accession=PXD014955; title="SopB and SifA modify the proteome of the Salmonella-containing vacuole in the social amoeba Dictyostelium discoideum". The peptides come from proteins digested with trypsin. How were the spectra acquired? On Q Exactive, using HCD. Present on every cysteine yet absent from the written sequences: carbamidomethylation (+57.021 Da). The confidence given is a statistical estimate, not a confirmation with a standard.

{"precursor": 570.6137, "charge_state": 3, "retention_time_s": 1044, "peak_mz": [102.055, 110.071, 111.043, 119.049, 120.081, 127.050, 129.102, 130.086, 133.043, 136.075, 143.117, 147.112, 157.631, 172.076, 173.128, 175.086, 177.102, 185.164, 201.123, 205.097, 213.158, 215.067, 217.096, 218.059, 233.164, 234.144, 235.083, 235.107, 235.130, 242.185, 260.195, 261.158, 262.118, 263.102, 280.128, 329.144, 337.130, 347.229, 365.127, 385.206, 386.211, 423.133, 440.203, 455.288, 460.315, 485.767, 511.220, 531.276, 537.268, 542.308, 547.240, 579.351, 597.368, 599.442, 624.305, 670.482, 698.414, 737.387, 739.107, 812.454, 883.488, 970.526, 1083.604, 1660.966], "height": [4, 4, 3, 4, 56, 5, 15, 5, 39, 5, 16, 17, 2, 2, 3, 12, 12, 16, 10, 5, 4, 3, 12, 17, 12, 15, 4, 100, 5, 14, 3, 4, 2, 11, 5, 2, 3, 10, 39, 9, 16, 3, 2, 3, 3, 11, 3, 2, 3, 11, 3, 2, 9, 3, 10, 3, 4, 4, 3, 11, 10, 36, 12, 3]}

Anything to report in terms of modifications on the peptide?
No modifications to list.

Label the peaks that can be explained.
a2 235.107
immonium F 120.081
immonium C(cam) 133.043
internal FCG 365.127
y9 970.526
y1 147.112
internal CG 218.059
y1-18 129.102
y2 234.144
y10 1083.604
internal GF-28 177.102
internal FI-28 233.164
b2 263.102
y10^2 542.308
y7 812.454
y9^2 485.767
internal IS 201.123
y8 883.488
y3 347.229
y5 597.368
y1-17 130.086
internal GF 205.097
internal FI 261.158
immonium H 110.071
y6 698.414
internal IS-28 173.128
y4 460.315
b3 423.133
y5-18 579.351

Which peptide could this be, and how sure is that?
DFCGFISANTHILSK
Confidence: very high

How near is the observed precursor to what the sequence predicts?
The error is -2.9 ppm, given a calculated m/z of 570.6154.

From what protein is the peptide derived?
WD40 repeat-containing protein (DDB_G0293070, Q54CB5, Dictyostelium discoideum), residues 1453 to 1467.

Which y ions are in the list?
y1, y2, y3, y4, y5, y6, y7, y8, y9 and y10.

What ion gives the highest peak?
The annotation at m/z 235.107 is a2, which stands for the first 2 residues (DF), charge 1+, minus CO.